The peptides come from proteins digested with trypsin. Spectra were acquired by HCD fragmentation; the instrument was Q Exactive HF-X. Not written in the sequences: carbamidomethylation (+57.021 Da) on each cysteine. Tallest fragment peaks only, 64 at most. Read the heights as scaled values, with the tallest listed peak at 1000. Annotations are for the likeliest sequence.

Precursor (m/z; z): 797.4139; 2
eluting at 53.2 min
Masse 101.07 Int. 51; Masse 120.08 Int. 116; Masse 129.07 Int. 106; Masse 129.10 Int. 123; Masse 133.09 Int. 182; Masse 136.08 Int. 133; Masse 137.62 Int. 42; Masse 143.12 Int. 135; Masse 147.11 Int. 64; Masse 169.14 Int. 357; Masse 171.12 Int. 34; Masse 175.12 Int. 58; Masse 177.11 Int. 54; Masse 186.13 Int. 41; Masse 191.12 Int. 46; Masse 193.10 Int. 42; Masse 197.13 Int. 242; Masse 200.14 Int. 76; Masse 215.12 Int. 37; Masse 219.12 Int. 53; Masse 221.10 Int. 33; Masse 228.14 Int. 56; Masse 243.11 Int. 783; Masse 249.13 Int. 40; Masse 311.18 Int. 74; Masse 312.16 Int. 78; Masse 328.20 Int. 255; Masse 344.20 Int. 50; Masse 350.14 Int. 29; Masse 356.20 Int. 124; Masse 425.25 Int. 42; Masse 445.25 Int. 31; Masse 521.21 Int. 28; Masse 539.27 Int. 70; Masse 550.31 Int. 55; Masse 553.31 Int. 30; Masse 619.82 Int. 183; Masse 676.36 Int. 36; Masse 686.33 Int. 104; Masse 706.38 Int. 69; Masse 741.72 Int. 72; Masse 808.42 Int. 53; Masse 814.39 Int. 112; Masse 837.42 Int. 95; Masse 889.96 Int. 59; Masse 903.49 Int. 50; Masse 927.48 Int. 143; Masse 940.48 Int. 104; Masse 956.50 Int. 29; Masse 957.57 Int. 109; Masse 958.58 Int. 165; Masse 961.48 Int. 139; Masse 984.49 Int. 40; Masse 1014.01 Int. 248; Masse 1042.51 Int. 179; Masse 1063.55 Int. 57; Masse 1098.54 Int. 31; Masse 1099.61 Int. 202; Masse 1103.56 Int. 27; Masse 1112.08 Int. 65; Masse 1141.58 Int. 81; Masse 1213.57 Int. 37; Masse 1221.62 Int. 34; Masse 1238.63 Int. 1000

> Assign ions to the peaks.
a2+ 101.07
immonium F 120.08
b2+ 129.07
immonium Y 136.08
internal PV-CO 169.14
y1+ 175.12
internal PV 197.13
internal NL-CO 200.14
a3+ 215.12
internal NL 228.14
b3+ 243.11
internal PVD 312.16
a4+ 328.20
b4+ 356.20
y4+ 539.27
internal PVDLQ 553.31
y10++ 619.82
y11++ 676.36
y5+ 686.33
y6+ 814.39
y7+ 927.48
y8+ 1042.51
y9+ 1141.58
y10+ 1238.63

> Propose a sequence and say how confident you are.
GANLPVDLQFSNYR (prob. 99%)

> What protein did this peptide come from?
Nucleotide-binding protein RAK27_17345 (RAK27_17345, A0AAW9KE67, Carnobacterium maltaromaticum), residues 150 to 163.

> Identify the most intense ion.
That's y10+ at m/z 1238.63, in other words the last 10 residues (PVDLQFSNYR), charge 1+.

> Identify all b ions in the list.
b2, b3 and b4.